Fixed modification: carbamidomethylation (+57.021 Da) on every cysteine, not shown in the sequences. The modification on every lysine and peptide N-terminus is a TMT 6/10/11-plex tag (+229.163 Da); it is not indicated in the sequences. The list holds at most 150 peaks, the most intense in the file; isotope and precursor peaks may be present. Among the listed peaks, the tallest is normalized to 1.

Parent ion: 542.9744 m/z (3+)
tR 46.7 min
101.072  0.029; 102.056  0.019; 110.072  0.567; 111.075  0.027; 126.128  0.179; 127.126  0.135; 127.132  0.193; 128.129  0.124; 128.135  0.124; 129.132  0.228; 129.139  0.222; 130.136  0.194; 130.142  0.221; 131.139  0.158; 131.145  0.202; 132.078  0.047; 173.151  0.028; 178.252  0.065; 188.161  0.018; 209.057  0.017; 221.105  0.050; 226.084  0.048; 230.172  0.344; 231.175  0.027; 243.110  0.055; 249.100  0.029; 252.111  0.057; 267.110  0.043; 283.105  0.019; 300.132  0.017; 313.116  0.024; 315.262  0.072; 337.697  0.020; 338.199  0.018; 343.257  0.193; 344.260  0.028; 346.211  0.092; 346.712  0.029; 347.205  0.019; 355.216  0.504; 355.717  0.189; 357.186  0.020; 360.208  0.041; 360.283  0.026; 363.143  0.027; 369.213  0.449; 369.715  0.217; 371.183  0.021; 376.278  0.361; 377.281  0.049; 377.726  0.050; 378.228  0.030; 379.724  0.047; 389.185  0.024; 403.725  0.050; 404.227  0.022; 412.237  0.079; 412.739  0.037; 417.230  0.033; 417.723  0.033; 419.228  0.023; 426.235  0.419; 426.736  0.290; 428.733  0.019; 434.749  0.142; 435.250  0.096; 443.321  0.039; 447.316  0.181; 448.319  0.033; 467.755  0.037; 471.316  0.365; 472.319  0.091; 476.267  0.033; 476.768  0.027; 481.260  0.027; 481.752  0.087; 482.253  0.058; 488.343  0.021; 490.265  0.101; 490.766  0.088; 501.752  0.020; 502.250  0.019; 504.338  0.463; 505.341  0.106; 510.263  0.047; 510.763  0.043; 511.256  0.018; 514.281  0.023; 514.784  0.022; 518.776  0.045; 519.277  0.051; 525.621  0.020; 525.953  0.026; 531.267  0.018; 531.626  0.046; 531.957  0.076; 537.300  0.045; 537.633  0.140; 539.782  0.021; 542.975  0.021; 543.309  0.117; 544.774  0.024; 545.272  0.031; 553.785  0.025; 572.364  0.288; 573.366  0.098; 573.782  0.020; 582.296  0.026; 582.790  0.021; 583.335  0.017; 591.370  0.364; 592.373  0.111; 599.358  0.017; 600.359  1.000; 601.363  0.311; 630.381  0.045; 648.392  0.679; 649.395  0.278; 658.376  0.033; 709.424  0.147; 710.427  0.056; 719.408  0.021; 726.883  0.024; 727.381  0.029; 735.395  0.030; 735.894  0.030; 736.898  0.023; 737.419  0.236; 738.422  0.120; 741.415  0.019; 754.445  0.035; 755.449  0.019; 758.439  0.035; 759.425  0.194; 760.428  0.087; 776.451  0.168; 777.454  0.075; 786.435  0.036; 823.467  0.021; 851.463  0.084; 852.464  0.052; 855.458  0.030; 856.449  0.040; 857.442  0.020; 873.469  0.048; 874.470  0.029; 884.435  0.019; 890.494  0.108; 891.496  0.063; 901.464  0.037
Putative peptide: IQEHNQGSGAK, 99%
Elemental formula: C63[13C]8H117N19[15N]2O22 | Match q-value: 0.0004 | Organism: Desulfitobacterium hafniense | Precursor neutral mass: 1625.901 Da
Annotated peaks: 376.278 y1 +K, 447.316 y2 +A, 504.338 y3 +G, 591.370 y4 +S, 648.392 y5 +G, 776.451 y6 +Q, 890.494 y7 +N, 514.281 y8^2 +H, 343.257 b1 +I, 471.316 b2 +Q, 600.359 b3 +E, 737.419 b4 +H, 369.213 b4^2, 851.463 b5 +N, 426.235 b5^2, 490.265 b6^2 +Q, 518.776 b7^2 +G, 630.381 y5-H2O, 758.439 y6-H2O, 759.425 y6-NH3, 379.724 y6-H2O^2, 873.469 y7-NH3, 583.335 b3-NH3, 719.408 b4-H2O, 360.208 b4-H2O^2, 417.230 b5-H2O^2, 417.723 b5-NH3^2, 481.260 b6-H2O^2, 481.752 b6-NH3^2, 510.263 b7-NH3^2, 582.296 b9-NH3^2, 315.262 a1, 443.321 a2, 572.364 a3, 709.424 a4, 823.467 a5, 537.300 precursor-NH3^3, 542.975 precursor^3, 243.110 internal-NQ, 249.100 internal-EH-H2O, 252.111 internal-HN, 267.110 internal-EH, 300.132 internal-NQG, 101.072 imm. Q, 102.056 imm. E, 110.072 imm. H, 230.172 intact tag, 126.128 tag reporter, 127.126 tag reporter, 127.132 tag reporter, 128.129 tag reporter, 128.135 tag reporter, 129.132 tag reporter, 129.139 tag reporter, 130.136 tag reporter, 130.142 tag reporter, 131.139 tag reporter, 131.145 tag reporter, 111.075 imm. H 13C, 231.175 intact tag 13C, 344.260 b1 13C, 369.715 b4^2 13C, 377.281 y1 13C, 426.736 b5^2 13C, 448.319 y2 13C, 472.319 b2 13C, 482.253 b6-NH3^2 13C, 490.766 b6^2 13C, 505.341 y3 13C, 510.763 b7-NH3^2 13C, 514.784 y8^2 13C, 519.277 b7^2 13C, 573.366 a3 13C, 592.373 y4 13C, 601.363 b3 13C, 649.395 y5 13C, 710.427 a4 13C, 738.422 b4 13C, 760.428 y6-NH3 13C, 777.454 y6 13C, 852.464 b5 13C, 874.470 y7-NH3 13C, 891.496 y7 13C

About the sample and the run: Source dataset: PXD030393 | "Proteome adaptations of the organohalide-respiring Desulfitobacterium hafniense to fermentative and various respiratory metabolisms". The sample material stems from Desulfitobacterium hafniense DCB-2. Recorded for this sample: strain: DCB-2; material: cells; extract: OFF-Gel peptide fraction; fraction: 09. Digestion protease: trypsin. Mass spectrometer: Orbitrap Fusion Lumos. Fragmentation method: HCD.